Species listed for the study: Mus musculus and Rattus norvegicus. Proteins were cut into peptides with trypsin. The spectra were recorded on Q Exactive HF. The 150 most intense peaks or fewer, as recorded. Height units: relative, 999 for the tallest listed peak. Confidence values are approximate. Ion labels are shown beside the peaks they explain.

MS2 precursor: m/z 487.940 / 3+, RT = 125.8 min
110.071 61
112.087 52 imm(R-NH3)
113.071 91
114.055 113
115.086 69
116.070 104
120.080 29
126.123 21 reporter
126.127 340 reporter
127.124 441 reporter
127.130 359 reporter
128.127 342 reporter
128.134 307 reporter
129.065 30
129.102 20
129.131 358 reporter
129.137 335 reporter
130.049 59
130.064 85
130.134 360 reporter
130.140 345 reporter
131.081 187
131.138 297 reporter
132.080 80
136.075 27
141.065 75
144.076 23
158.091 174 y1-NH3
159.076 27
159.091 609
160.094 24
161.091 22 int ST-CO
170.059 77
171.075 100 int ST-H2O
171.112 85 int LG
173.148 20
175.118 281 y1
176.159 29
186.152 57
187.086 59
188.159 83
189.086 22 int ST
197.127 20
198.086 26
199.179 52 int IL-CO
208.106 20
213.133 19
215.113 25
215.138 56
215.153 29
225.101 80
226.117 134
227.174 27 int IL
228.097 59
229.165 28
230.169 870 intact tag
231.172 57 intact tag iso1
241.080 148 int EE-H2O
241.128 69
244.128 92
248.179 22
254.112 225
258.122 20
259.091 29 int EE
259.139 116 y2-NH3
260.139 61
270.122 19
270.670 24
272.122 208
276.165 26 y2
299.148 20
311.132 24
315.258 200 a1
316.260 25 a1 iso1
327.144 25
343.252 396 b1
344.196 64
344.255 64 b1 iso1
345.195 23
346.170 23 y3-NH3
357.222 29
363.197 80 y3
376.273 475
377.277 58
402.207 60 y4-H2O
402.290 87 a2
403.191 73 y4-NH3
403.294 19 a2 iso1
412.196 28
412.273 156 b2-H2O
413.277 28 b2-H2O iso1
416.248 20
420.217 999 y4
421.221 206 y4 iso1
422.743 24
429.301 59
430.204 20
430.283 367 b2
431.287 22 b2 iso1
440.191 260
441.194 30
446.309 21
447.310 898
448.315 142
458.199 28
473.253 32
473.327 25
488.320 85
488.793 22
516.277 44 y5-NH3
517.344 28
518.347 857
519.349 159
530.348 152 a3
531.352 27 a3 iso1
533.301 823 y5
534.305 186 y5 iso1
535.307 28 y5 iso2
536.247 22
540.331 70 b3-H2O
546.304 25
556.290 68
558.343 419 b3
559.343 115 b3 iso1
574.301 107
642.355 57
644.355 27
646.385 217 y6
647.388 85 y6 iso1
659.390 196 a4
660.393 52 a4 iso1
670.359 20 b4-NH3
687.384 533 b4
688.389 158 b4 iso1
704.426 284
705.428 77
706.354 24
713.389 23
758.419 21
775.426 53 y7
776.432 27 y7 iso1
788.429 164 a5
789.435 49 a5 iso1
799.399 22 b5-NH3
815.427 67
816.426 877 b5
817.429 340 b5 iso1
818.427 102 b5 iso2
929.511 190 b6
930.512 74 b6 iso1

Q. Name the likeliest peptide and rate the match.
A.
1) (tmt)-LSQEEILGSTR, probability 99%

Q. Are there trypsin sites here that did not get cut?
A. Zero missed sites.

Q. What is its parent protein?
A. Kinesin light chain 4 (Klc4, Q5PQM2, Rattus norvegicus), residues 17 to 27.